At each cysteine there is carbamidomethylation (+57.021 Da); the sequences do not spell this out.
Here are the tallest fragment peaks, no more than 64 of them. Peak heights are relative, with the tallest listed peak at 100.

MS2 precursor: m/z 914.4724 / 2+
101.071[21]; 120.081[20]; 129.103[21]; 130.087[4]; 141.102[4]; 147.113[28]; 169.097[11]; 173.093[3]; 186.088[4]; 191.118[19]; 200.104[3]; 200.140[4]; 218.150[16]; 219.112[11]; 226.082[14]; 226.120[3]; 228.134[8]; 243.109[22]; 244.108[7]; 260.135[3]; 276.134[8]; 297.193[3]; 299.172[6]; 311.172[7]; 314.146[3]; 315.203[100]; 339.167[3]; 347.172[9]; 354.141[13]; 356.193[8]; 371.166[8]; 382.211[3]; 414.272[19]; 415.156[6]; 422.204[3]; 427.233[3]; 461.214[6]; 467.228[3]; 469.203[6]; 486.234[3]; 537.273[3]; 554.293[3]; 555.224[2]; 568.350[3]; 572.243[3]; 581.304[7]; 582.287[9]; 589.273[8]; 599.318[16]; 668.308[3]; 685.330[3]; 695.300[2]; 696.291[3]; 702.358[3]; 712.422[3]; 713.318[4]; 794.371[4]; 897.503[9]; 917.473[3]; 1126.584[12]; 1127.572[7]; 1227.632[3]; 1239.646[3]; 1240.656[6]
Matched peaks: y1 = 147.113, y2 = 218.150, y3 = 315.203, y4 = 414.272, y12 = 1126.584, b2 = 219.112, b3 = 347.172, b4 = 461.214, b5 = 589.273, b6 = 702.358, y1-H2O = 129.103, y1-NH3 = 130.087, y2-H2O = 200.140, y3-H2O = 297.193, b5-NH3 = 572.243, b6-NH3 = 685.330, a2 = 191.118, internal PA-CO = 141.102, internal PA = 169.097, internal GQ = 186.088, internal LGG = 228.134, internal QN = 243.109, internal FQ = 276.134, internal QLG = 299.172, internal QGQ = 314.146, internal NQL = 356.193, internal QNQ = 371.166, internal QGQI = 427.233, imm(Q) = 101.071, imm(F) = 120.081
Call: AFQNQLGGDGQGQIVPAK, firm
Monoisotopic mass: 1826.9275 Da | Precursor mass error: +1.5 ppm | Backbone bonds with an ion: 9 of 17 | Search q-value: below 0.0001 | Source protein: Mitochondrial protein Fmp25 (NCU02267, V5IMN7) | Protein positions: 405-422 | Neutral mass: 1826.930 Da

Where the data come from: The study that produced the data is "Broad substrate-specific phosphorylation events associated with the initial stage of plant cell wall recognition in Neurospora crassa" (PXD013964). This sample is of Neurospora crassa origin. Recorded for this sample: strain: FGSC 2489; genotype: wild type; medium: Vogel's salts, pre-grown on 2% sucrose; treatment: D-galacturonic acid + L-rhamnose; dose: 1 mM each; time: 2 minute. enzyme=trypsin. Which instrument? Q Exactive.